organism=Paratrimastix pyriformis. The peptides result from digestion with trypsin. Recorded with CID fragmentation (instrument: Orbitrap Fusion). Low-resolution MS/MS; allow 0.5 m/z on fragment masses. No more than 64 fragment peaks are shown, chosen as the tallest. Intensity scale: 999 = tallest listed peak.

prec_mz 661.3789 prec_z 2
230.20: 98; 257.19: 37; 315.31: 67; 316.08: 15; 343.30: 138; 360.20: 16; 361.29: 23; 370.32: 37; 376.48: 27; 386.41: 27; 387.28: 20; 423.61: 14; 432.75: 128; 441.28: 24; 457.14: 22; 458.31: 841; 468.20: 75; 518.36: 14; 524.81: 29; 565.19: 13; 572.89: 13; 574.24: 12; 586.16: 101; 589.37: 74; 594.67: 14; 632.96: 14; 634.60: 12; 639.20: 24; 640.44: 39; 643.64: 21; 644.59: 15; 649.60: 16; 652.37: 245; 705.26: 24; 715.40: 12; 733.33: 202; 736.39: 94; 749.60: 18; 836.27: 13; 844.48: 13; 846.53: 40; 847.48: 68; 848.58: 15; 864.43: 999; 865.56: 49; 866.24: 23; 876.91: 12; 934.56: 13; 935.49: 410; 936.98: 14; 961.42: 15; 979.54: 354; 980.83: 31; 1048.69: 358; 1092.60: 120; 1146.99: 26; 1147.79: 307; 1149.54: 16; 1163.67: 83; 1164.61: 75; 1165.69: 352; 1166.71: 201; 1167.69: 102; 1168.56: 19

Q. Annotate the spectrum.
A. y2-17 = 257.19, a1 = 315.31, b1 = 343.30, y3-17 = 370.32, y3 = 387.28, y7^2+ = 432.75, y4 or b2 = 458.31, b3 = 586.16, y5 = 589.37, p-18^2+ = 652.37, b4 = 733.33, y6 = 736.39, y7 = 864.43, y7 13C = 865.56, b6 = 935.49, y8 = 979.54, b7 = 1048.69, b8 = 1147.79

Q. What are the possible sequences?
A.
  [+229.1629]-LDQFMALVR - 0.99

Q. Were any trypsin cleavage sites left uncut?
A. Missed cleavages: none.

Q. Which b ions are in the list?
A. b1, b3, b4, b6, b7 and b8.

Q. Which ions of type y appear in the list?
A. y3, y5, y6, y7 and y8.

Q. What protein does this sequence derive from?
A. Uncharacterized protein (PAPYR_7965, A0ABQ8UBT2), residues 221 to 229.